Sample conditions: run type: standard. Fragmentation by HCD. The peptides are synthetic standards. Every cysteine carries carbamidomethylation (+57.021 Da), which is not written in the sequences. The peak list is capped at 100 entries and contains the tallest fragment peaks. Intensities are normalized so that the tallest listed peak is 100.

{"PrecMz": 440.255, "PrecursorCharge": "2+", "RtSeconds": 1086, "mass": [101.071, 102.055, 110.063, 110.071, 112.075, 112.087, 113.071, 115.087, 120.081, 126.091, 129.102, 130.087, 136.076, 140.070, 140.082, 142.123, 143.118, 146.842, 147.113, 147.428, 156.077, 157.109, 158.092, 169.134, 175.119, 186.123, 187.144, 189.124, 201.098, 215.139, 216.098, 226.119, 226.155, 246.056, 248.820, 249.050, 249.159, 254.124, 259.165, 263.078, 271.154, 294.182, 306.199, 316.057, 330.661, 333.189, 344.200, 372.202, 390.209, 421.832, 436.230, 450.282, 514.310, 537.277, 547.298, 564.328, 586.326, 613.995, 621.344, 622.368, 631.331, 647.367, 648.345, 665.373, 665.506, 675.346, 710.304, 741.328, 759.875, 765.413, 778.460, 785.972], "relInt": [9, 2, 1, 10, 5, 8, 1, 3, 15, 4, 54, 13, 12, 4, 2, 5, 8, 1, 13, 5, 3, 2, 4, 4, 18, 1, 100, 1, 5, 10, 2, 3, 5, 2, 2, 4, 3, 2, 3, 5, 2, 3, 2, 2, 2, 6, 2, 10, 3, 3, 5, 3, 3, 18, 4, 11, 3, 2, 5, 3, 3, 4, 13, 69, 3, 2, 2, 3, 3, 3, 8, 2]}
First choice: TLTNRFK [almost certain, 99%]
Modified residues: none
Theoretical neutral mass: 878.4974 Da
Share of listed intensity explained: 62%
Precursor neutral mass: 878.495 Da
Order not shown by the fragments: none
Peak identities: imm(R-NH3) (112.087); imm(F) (120.081); y1-H2O (129.102); y1-NH3 (130.087); y1 (147.113); a2 (187.144); b2 (215.139); int(TN) (216.098); int(NR) (271.154); y2 (294.182); y5++ (333.189); int(TNR) (372.202); y3 (450.282); y4-NH3 (547.298); y4 (564.328); b5 (586.326); y5-H2O (647.367); y5-NH3 (648.345); y5 (665.373); y6 (778.460)